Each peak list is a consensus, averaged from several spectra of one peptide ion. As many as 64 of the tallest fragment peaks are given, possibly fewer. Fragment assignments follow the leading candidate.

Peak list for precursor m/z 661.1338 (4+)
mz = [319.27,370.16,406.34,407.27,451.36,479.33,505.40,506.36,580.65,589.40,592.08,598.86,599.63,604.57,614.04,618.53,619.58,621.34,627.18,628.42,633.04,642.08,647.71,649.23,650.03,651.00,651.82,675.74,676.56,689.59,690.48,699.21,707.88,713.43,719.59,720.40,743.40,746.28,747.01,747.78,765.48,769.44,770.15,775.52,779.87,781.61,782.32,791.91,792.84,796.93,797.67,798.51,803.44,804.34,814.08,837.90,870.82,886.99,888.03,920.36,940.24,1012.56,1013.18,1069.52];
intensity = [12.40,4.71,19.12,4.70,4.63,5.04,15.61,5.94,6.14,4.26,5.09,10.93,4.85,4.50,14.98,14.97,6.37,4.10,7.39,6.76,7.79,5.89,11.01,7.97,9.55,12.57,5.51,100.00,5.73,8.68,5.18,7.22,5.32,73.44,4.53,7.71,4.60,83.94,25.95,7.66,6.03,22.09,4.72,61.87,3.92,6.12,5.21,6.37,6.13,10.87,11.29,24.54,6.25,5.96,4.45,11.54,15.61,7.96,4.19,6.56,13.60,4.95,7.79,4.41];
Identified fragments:
mz,ion
319.27,y3
406.34,y4
505.40,y5
618.53,y6
796.93,b9^2
870.82,b10^2
920.36,b11^2
689.59,y7 or y13^2
407.27,y4 iso1
506.36,y5 iso1
619.58,y6 iso1
Candidate: (itraq8)-K(itraq8)LDVLSNDVFVNALVSSGR [0.90]
Elemental formula: C103[13C]14H197N31[15N]2O35; Calculated mass: 2640.5060 Da; Source protein: Fructose-1,6-bisphosphatase, cytosolic (CYFBP, Q9MA79); Location: 75-93; Species: Arabidopsis thaliana; Stretches of unproven order: K1-V9, N12-A13, S17-R19

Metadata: Biological source: Arabidopsis thaliana. Fragmentation was carried out by CID. Fragments were measured at unit resolution, so match them within 0.5 m/z.